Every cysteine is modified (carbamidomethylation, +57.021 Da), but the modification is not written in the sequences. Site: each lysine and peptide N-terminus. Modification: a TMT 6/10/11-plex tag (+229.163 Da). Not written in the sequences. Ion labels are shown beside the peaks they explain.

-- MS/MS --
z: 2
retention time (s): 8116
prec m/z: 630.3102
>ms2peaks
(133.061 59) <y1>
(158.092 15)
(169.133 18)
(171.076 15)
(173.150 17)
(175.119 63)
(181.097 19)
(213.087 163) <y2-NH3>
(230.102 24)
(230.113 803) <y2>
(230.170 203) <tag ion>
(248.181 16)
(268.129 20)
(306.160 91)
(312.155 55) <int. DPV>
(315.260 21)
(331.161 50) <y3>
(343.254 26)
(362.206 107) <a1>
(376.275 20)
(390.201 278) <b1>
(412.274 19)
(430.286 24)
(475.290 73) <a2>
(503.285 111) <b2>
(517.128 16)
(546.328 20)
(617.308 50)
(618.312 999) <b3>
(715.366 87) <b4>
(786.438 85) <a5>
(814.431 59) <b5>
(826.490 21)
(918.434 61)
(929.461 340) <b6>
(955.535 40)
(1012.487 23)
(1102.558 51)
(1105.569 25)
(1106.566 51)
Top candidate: CLDPVDTPN [very high, 99%]
Mods: only the fixed ones | Elemental formula: C50[13C]4H87N12[15N]O19S | Monoisotopic mass: 1258.6066 Da | Backbone bonds with an ion: 8 of 8 | Protein match: Antileukoproteinase (SLPI, P03973) | Measured neutral mass: 1258.606 Da | Specificity: one end was not made by the enzyme | Order taken from the database: none

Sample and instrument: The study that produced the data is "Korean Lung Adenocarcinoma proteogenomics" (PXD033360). The sample was sourced from Homo sapiens. Conditions of this sample: material: lung tissue; clinical group: never-smoker lung adenocarcinoma without EGFR or ALK alteration; extract: tryptic peptides, high-pH reversed-phase fraction, global proteome; fraction: 16. The digesting enzyme was trypsin. The spectra come from Q Exactive, and fragmentation was by HCD.